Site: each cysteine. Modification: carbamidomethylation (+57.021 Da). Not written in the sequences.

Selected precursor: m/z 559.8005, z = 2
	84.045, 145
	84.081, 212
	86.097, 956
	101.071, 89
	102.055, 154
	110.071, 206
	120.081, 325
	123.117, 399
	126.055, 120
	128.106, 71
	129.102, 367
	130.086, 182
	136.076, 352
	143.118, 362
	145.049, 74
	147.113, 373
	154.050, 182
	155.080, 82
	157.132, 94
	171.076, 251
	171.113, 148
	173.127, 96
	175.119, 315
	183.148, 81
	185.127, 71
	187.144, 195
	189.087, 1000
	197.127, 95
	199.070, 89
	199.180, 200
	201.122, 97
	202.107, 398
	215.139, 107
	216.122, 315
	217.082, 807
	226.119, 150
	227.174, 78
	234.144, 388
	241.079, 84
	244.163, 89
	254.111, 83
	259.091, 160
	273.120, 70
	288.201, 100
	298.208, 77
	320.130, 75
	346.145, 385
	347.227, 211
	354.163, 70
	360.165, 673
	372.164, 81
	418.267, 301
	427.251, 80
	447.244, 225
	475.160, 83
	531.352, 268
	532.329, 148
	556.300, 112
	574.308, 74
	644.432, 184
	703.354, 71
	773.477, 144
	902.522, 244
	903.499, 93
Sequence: SEEEILAISK (confidence 0.99)
Chemical formula: C48H83N11O19; Calculated monoisotopic mass: 1117.5867 Da; Precursor error: -0.2 ppm; Share of listed intensity explained: 44%; Bonds covered: 8 of 9; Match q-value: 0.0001; Source protein: Carboxylic ester hydrolase (Ces2g, E9PV38); Residues: 297-306; Species: Mus musculus
Fragment assignments: 84.045 imm(E-H2O), 84.081 imm(K-NH3), 86.097 imm(L/I), 102.055 imm(E), 129.102 y1-H2O, 130.086 y1-NH3, 147.113 y1, 189.087 a2, 199.070 b2-H2O, 217.082 b2, 234.144 y2, 347.227 y3, 418.267 y4, 475.160 b4, 531.352 y5, 644.432 y6, 773.477 y7, 902.522 y8

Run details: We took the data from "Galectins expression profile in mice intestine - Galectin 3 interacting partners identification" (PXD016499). Sample origin: Mus musculus. The sample: strain: C57BL/6; material: jejunum enterocytes. Digestion protease: trypsin. Fragmentation used: HCD.